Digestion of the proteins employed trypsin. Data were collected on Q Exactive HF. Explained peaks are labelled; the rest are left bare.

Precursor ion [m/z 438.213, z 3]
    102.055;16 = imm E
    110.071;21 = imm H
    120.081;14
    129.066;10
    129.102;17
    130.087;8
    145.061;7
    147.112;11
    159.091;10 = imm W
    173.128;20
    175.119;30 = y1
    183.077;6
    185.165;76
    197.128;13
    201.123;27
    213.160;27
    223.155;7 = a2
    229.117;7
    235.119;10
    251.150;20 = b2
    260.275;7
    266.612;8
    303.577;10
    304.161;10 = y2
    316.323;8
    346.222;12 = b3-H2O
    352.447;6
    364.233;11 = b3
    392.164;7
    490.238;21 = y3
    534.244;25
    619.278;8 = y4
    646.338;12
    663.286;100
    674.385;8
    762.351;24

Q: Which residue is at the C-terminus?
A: Arginine, i.e. R.

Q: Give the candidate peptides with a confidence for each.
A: HLLSQDEWER
Confidence in the match: 99%

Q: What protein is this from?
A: Fatty acid synthase (FASN, Q71SP7), residues 1373 to 1382.

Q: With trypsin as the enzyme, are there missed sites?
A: There are none.